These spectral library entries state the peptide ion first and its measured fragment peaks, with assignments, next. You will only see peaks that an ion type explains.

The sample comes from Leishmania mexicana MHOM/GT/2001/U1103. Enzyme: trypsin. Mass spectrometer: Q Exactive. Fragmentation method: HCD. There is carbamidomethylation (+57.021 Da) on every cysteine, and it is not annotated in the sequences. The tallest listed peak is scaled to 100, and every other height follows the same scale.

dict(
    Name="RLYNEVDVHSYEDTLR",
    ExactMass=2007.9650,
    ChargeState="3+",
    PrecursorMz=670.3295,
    msms=[(225.098, 7, "int. HS"), (237.135, 11, "int. VH"), (389.250, 22, "y3"), (504.278, 7, "y4"), (547.298, 8, "b4"), (633.318, 7, "y5"), (648.347, 6, "a5"), (659.312, 5, "b5-NH3"), (676.341, 19, "b5"), (796.383, 19, "y6"), (865.401, 5, "y7-H2O"), (873.405, 12, "b7-NH3"), (883.415, 54, "y7"), (890.436, 100, "b7"), (961.511, 4, "a8"), (989.503, 20, "b8"), (1020.472, 10, "y8")]
)
How sure: 0.99

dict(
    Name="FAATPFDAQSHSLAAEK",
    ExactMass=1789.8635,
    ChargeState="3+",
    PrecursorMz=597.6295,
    msms=[(191.118, 84, "a2"), (201.087, 15, "int. AE"), (217.133, 41, "int. PF-CO"), (219.113, 100, "b2"), (245.128, 19, "int. PF"), (258.144, 20, "y2-H2O"), (276.156, 12, "y2"), (290.151, 21, "b3"), (347.193, 19, "y3"), (360.155, 38, "int. PFD"), (418.231, 19, "y4"), (431.191, 6, "int. PFDA"), (521.275, 6, "y10^2"), (531.318, 12, "y5"), (618.348, 27, "y6"), (652.319, 7, "y12^2"), (700.845, 12, "y13^2"), (755.415, 20, "y7"), (842.437, 28, "y8"), (970.506, 9, "y9"), (1041.533, 18, "y10"), (1156.556, 23, "y11"), (1303.635, 12, "y12")]
)
How sure: 0.99

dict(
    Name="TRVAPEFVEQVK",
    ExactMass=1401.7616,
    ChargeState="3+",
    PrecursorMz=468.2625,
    msms=[(199.108, 11, "int. PE-CO"), (201.123, 6, "int. VE-CO"), (219.149, 16, "int. FV-CO"), (227.102, 12, "int. PE"), (229.118, 11, "int. VE"), (240.098, 18, "int. EQ-H2O"), (241.129, 22, "b2-NH3"), (246.181, 19, "y2"), (247.143, 8, "int. FV"), (258.109, 21, "int. EQ"), (258.155, 21, "b2"), (263.160, 4, "b5^2"), (329.229, 8, "a3"), (340.199, 7, "b3-NH3"), (357.175, 22, "int. VEQ"), (357.220, 25, "b3"), (374.239, 8, "y3"), (376.186, 4, "int. EFV"), (400.266, 29, "a4"), (411.233, 5, "b4-NH3"), (428.261, 100, "b4"), (485.272, 19, "y4-H2O"), (503.282, 34, "y4"), (602.352, 30, "y5"), (626.361, 49, "a6"), (654.356, 83, "b6"), (749.419, 10, "y6"), (773.430, 14, "a7"), (801.425, 12, "b7")]
)
How sure: 0.99

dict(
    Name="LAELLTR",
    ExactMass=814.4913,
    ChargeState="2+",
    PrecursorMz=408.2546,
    msms=[(185.129, 28, "b2"), (187.144, 5, "int. LT-CO"), (197.128, 10, "int. LT-H2O"), (199.180, 6, "int. LL-CO"), (201.087, 16, "int. AE"), (215.139, 25, "int. LT"), (225.123, 4, "int. EL-H2O"), (227.175, 5, "int. LL"), (243.133, 15, "int. EL"), (259.140, 27, "y2-NH3"), (276.166, 23, "y2"), (314.168, 19, "b3"), (372.224, 15, "y3-NH3"), (389.251, 35, "y3"), (485.309, 4, "y4-NH3"), (502.335, 63, "y4"), (613.366, 18, "y5-H2O"), (631.377, 100, "y5"), (684.406, 5, "y6-H2O"), (702.414, 99, "y6")]
)
How sure: 0.99

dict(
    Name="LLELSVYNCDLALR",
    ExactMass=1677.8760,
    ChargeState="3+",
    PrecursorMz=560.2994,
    msms=[(185.128, 10, "int. LA"), (199.180, 58, "a2"), (201.123, 14, "int. LS"), (215.139, 28, "int. LE-CO"), (225.123, 11, "int. LE-H2O"), (227.175, 42, "b2"), (243.134, 37, "int. LE"), (271.176, 16, "y2-NH3"), (276.064, 10, "int. CD"), (278.113, 18, "int. YN"), (288.202, 30, "y2"), (300.155, 7, "int. DLA"), (312.155, 22, "int. ELS-H2O"), (330.165, 7, "int. ELS"), (342.213, 9, "y3-NH3"), (356.218, 31, "b3"), (359.240, 62, "y3"), (389.147, 7, "int. CDL"), (390.107, 9, "int. NCD"), (472.323, 100, "y4"), (587.350, 62, "y5"), (747.381, 55, "y6"), (844.399, 28, "y7-NH3"), (861.423, 49, "y7"), (1007.459, 17, "y8-NH3"), (1024.487, 31, "y8"), (1210.596, 8, "y10")]
)
How sure: 0.99